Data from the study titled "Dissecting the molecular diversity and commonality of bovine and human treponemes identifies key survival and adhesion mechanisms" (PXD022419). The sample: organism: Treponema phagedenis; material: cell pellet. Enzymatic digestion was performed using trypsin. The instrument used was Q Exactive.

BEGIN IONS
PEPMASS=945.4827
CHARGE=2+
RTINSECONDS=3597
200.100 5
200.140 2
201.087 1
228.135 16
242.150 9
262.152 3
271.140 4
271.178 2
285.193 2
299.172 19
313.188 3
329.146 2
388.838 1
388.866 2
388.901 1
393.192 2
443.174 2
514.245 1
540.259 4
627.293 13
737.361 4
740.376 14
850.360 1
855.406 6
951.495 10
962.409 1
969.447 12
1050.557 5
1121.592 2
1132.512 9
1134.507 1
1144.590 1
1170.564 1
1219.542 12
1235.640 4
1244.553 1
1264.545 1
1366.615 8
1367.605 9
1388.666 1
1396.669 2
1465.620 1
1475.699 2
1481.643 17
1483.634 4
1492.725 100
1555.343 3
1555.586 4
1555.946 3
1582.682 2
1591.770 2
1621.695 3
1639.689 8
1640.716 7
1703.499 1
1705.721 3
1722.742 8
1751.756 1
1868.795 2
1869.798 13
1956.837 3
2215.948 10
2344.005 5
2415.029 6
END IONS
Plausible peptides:
* NLAVPC[Carbamidomethyl]NAVTLAQFESR (confidence 0.75)
* other (confidence 0.25)
Measured neutral mass: 1888.951 Da
Labelled peaks:
- a2, 200.140
- b2, 228.135
- y2, 262.152
- a3, 271.178
- b3, 299.172
- internal-LAQ, 313.188
- internal-PC[Carbamidomethyl]NA, 443.174
- y6, 737.361
- y8, 951.495
- y9, 1050.557
- y10, 1121.592
- y11, 1235.640
- y13-17, 1475.699
- y13, 1492.725
- y14, 1591.770